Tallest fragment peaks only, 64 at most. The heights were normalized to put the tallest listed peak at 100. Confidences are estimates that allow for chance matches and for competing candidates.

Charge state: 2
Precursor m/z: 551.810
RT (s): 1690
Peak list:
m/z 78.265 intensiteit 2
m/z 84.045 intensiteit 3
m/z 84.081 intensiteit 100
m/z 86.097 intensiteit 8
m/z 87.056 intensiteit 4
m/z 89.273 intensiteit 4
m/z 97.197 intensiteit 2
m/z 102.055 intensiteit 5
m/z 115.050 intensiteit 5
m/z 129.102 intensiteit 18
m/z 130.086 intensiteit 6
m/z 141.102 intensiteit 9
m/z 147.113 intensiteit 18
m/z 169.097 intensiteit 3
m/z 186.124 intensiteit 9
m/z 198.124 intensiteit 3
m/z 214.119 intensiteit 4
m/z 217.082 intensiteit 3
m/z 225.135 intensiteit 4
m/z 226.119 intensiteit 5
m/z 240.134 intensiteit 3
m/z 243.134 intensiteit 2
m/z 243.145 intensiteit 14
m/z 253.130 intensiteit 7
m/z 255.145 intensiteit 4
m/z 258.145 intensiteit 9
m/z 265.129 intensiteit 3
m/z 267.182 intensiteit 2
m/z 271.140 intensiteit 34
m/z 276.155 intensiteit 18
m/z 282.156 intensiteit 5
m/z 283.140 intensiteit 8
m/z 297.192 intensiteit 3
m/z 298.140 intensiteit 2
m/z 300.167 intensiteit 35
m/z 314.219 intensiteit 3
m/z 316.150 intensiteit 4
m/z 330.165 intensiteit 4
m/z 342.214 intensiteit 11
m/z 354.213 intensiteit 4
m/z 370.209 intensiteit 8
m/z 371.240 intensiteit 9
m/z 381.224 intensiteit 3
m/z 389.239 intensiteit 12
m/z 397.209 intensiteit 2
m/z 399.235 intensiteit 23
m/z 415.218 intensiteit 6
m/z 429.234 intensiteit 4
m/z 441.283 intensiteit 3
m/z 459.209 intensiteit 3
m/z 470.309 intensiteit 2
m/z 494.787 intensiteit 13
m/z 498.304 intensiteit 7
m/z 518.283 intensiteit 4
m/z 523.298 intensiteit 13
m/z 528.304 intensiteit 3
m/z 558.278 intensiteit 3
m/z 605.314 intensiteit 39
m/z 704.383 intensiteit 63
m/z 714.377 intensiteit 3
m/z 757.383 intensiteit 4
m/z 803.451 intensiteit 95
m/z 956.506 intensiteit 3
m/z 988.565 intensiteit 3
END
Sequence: GK(+114.04)VVSEIEK
ID confidence: 0.99
PTMs: a diglycine remnant of ubiquitin on K2 | Chemical formula: C47H83N13O17 | Share of listed intensity explained: 77% | Bonds covered: 8 of 8 | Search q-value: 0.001 | Species: Caenorhabditis elegans | Observed mass: 1101.605 Da | Specificity: one end was not made by the enzyme | Residues whose order the peaks leave open: none
Ion assignments: [(84.05, "imm. E-H2O"), (84.08, "imm. K-NH3"), (86.10, "imm. L/I"), (102.06, "imm. E"), (129.10, "y1-H2O"), (130.09, "y1-NH3"), (147.11, "y1"), (217.08, "int SE"), (243.13, "int EI"), (258.15, "y2-H2O"), (276.16, "y2"), (282.16, "b2-H2O"), (283.14, "b2-NH3"), (298.14, "int VSE-H2O"), (300.17, "b2"), (314.22, "int K(+114.04)V-CO"), (316.15, "int VSE"), (330.17, "int SEI"), (342.21, "int K(+114.04)V"), (371.24, "a3"), (381.22, "b3-H2O"), (389.24, "y3"), (399.24, "b3"), (415.22, "int VVSE"), (429.23, "int VSEI"), (441.28, "int K(+114.04)VV"), (459.21, "int SEIE"), (470.31, "a4"), (498.30, "b4"), (518.28, "y4"), (523.30, "y8^2"), (605.31, "y5"), (704.38, "y6"), (714.38, "b6"), (803.45, "y7"), (956.51, "b8")]

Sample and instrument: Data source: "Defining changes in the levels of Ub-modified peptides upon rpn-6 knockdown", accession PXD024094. Organism(s): Caenorhabditis elegans. Study of how proteasome loss changes ubiquitinated peptides in young adult Caenorhabditis elegans. Day-5 adult worms were fed control vector RNAi or rpn-6 RNAi, and diGly-modified peptides were enriched and quantified label-free. Proteolysis: trypsin. Tandem mass spectra were obtained on Q Exactive HF by means of HCD fragmentation.